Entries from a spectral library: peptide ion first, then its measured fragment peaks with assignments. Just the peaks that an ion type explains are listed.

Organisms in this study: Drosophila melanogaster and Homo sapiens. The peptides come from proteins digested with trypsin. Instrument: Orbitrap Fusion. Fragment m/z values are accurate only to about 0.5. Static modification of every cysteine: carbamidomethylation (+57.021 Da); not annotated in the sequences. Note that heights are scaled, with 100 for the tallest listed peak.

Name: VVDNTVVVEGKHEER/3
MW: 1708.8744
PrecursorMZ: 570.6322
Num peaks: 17
171.09 100 a(2)
175.10 17 y(1)
199.09 34 b(2)
304.11 11 y(2)
492.43 14 y(8)++
511.19 14 b(5)-H2O
529.12 11 b(5)
541.88 25 y(9)++
591.44 21 y(10)++
698.39 14 y(5)
755.43 35 y(6)
756.43 90 y(13)++
806.01 21 y(14)++
884.32 18 y(7)
983.39 25 y(8)
984.39 15 y(8) iso1
1082.49 22 y(9)
Match confidence: almost certain

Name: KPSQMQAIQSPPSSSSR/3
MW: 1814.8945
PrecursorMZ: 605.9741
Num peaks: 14
157.08 36 b(3)++ or y(1)-H2O
175.10 37 y(1)
226.20 41 b(2)
359.25 100 y(7)++
572.37 29 b(5)
603.25 32 y(6)-NH3
620.18 89 y(6)
700.24 30 b(6)
717.19 69 y(7)
771.12 57 b(7)
772.17 34 b(7) iso1
804.27 55 y(8)
805.24 33 y(8) iso1
932.33 43 y(9)
Match confidence: almost certain

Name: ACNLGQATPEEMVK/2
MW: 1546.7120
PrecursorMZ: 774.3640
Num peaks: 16
129.10 54 y(1)-H2O
147.06 24 y(1)
228.07 32 y(2)-H2O
232.02 29 b(2)
345.99 31 b(3)
377.15 15 y(3)
431.02 21 a(4)
459.11 20 b(4)
627.16 15 b(6)-NH3
732.19 38 y(6)
733.24 15 y(6) iso1
765.53 100 precursor-H2O++
833.34 24 y(7)
904.32 35 y(8)
1089.34 67 y(10)
1090.37 22 y(10) iso1
Match confidence: almost certain

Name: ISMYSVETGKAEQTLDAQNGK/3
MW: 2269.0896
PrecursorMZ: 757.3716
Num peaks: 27
129.11 83 y(1)-H2O
136.04 37 imm Y
147.08 17 y(1)
173.10 27 a(2)
183.07 19 b(2)-H2O
187.04 19 y(2)-NH3
201.12 34 b(2)
204.11 20 y(2)
314.12 30 b(3)-H2O
318.12 24 y(3)
428.23 17 y(4)-H2O
517.16 21 y(5)
548.86 19 b(10)++
632.19 34 y(6)
680.37 30 y(13)++
721.99 19 y(14)-H2O++
730.97 38 y(14)++
745.29 20 y(7)
795.44 44 y(15)++
845.13 30 y(16)++
846.29 35 y(8)
847.41 16 y(8) iso1
879.55 16 y(17)-H2O++
888.57 100 y(17)++
969.98 57 y(18)++
1035.58 29 y(19)++
1079.13 45 y(20)++
Match confidence: almost certain

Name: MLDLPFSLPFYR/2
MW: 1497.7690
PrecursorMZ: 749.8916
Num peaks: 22
120.02 20 imm F
136.03 4 imm Y
175.11 5 y(1)
217.15 27 a(2)
245.12 20 b(2)
342.13 6 b(3)-H2O
360.05 66 b(3)
361.08 10 b(3) iso1
445.08 10 a(4)
473.22 4 b(4)
485.15 17 y(3)
513.70 12 y(8)++
582.11 16 y(4)
583.05 5 y(4) iso1
695.22 4 y(5)
782.27 19 y(6)
783.16 5 y(6) iso1
929.35 7 y(7)
1026.39 100 y(8)
1027.37 40 y(8) iso1
1139.45 5 y(9)
1254.54 6 y(10)
Match confidence: almost certain